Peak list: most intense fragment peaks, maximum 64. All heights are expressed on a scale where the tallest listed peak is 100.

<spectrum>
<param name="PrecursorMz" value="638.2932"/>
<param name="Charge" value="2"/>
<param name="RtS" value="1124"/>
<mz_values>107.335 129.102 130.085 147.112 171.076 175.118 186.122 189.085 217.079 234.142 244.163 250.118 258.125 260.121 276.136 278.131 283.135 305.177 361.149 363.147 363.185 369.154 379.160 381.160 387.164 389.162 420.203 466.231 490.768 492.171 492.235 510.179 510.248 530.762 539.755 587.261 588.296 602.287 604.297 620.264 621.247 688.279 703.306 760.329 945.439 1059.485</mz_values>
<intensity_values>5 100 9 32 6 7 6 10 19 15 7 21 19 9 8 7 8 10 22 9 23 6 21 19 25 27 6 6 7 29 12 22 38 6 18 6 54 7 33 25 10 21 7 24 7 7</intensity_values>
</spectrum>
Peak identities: 147.112 = y1, 234.142 = y2, 305.177 = y3, 420.203 = y4, 588.296 = y6, 760.329 = y8, 1059.485 = y11, 217.079 = b2, 688.279 = b7, 129.102 = y1-H2O, 130.085 = y1-NH3, 189.085 = a2
Match: SENGKGDPADASK 99%
PTMs: none
Chemical formula: C50H82N16O23
Theoretical neutral mass: 1274.5739 Da
Intensity explained: 38%
Cleavages seen: 7 of 12
Residues whose order the peaks leave open: S1-E2, N3-K5, G6-D7, P8-A9

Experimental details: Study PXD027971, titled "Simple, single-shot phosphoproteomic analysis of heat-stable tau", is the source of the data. Organisms in this study: Macaca mulatta and Rattus norvegicus. The protease here was trypsin. Analysis was carried out on Q Exactive.